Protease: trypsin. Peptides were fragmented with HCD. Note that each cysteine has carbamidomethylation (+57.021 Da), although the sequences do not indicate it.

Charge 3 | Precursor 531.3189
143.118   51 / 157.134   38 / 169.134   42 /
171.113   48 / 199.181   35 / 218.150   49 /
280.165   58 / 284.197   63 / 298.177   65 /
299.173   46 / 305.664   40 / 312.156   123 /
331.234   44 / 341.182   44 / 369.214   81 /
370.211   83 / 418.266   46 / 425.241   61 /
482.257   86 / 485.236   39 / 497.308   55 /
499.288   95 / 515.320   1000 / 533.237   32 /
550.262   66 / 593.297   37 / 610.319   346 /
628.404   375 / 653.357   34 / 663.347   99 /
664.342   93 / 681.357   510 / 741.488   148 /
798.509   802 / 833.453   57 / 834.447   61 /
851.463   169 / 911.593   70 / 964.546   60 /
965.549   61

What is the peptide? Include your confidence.
#1 PVDLGQALGLLPSLAK	secure

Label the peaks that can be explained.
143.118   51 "int(LG-CO)" / 157.134   38 "n/a" / 169.134   42 "a2" /
171.113   48 "int(LG)" / 199.181   35 "n/a" / 218.150   49 "y2" /
280.165   58 "int(LPS-H2O)" / 284.197   63 "int(LGL)" / 298.177   65 "int(LPS)" /
299.173   46 "int(LGQ)" / 305.664   40 "n/a" / 312.156   123 "b3" /
331.234   44 "y3" / 341.182   44 "n/a" / 369.214   81 "int(PSLA)" /
370.211   83 "int(LGQA)" / 418.266   46 "y4" / 425.241   61 "b4" /
482.257   86 "b5" / 485.236   39 "n/a" / 497.308   55 "y5-H2O" /
499.288   95 "n/a" / 515.320   1000 "y5" / 533.237   32 "n/a" /
550.262   66 "n/a" / 593.297   37 "b6-NH3" / 610.319   346 "b6" /
628.404   375 "y6" / 653.357   34 "n/a" / 663.347   99 "b7-H2O" /
664.342   93 "n/a" / 681.357   510 "b7" / 741.488   148 "y7" /
798.509   802 "y8" / 833.453   57 "b9-H2O" / 834.447   61 "n/a" /
851.463   169 "b9" / 911.593   70 "y9" / 964.546   60 "b10" /
965.549   61 "b10 iso1"

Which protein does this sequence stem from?
Zinc finger protein 18 (ZNF18, P17022), residues 2 to 17.